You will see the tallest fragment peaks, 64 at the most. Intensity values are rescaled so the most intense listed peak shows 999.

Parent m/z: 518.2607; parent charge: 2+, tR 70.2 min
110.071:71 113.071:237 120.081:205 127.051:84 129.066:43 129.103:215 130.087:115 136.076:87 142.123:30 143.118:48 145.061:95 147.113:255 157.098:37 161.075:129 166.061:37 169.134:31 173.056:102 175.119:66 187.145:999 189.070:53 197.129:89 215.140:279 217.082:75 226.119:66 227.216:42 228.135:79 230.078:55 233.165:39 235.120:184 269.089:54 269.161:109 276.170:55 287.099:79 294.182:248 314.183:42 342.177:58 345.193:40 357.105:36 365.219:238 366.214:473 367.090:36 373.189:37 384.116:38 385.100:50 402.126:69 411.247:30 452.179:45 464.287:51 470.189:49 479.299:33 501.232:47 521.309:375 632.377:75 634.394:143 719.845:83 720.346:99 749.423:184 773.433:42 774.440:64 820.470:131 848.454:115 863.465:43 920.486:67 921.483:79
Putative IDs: {"N(deam)GNDLGVAFK": "99%"}
Modified residues: deamidation on N1; Calculated monoisotopic mass: 1034.5033 Da; Precursor mass error: +3.4 ppm; Share of listed intensity explained: 38%; Bond coverage: 9 of 9; Source protein: Heterogeneous nuclear ribonucleoprotein U (hnrnpub, Q5RHQ7); Protein positions: 341-350; Protein's organism: Danio rerio; Measured neutral mass: 1034.507 Da
Annotated peaks: 120.081 = imm(F), 129.103 = y1-H2O, 130.087 = y1-NH3, 145.061 = a2, 147.113 = y1, 173.056 = b2, 228.135 = internal-GVA, 269.089 = b3-H2O, 276.170 = y2-H2O, 287.099 = b3, 294.182 = y2, 365.219 = y3, 384.116 = b4-H2O, 385.100 = b4-NH3, 402.126 = b4, 464.287 = y4, 521.309 = y5, 634.394 = y6, 749.423 = y7, 863.465 = y8, 920.486 = y9

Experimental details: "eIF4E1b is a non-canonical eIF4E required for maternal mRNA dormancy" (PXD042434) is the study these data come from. The material is from Danio rerio. Proteins were subjected to digestion with trypsin. Fragmentation | HCD.